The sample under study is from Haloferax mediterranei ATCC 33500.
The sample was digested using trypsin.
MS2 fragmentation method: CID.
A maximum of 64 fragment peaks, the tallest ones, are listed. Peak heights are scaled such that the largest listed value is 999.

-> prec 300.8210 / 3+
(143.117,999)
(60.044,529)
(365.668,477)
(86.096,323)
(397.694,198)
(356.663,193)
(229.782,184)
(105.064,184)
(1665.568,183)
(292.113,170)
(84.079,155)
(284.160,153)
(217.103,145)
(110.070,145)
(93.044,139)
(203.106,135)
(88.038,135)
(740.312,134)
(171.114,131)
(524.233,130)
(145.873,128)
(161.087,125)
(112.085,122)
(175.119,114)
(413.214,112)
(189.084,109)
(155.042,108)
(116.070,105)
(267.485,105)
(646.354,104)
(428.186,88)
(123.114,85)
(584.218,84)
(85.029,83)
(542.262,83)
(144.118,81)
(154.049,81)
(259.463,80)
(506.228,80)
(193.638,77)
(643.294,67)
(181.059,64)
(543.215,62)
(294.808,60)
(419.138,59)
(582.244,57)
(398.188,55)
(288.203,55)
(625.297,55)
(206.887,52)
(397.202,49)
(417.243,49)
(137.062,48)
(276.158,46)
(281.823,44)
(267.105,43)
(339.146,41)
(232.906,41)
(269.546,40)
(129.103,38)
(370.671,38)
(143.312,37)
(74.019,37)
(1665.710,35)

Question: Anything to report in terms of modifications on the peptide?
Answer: No, there is none to report.

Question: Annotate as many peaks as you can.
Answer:
60.044: imm(S)
86.096: imm(L/I)
110.070: imm(H)
129.103: y1-H2O
143.117: a2
144.118: a2 13C
171.114: b2
276.158: y2
356.663: y6-H2O++
365.668: y6++
413.214: y3
542.262: y4
625.297: b6
643.294: y5

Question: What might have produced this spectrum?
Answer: GLSTEHEK (very likely, 90%)

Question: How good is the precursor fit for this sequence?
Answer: Against the calculated m/z of 300.8189, the error is +7.0 ppm.

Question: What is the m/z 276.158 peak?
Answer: That peak, m/z 276.158, is y2: the last 2 residues (EK), charge 1+.

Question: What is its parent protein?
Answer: Small ribosomal subunit protein uS19 (rps19, I3R7Q5), residues 46 to 53.

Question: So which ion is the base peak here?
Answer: It is a2 at m/z 143.117: the first 2 residues (GL), charge 1+, minus CO.